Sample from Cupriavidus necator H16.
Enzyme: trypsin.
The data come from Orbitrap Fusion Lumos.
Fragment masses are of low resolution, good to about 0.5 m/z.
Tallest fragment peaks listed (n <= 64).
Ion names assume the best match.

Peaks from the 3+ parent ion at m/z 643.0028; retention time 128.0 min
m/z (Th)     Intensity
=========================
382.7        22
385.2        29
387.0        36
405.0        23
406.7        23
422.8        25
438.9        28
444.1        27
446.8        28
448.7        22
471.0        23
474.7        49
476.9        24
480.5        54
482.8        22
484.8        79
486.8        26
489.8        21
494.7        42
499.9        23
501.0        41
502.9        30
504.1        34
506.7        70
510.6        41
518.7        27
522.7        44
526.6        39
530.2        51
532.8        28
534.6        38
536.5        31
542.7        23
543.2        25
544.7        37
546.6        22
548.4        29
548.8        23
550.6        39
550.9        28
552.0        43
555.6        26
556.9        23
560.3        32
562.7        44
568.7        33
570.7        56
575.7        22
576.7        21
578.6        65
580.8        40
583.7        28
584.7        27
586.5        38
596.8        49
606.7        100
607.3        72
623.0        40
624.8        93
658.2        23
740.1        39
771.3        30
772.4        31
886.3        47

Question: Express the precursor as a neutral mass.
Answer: Subtract 1.00728 from the m/z and multiply the result by 3: 1925.987 Da.

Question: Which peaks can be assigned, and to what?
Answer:
- 578.6: b11^2+
- 530.2: y4
- 886.3: y7
- 494.7: y8^2+
- 550.6: y9^2+
- 740.1: b7
- 771.3: y6
- 471.0: b9^2+
- 658.2: y5

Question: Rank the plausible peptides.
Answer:
- VHGGEM[Oxidation]LSLTDIQEILR | probable, 95%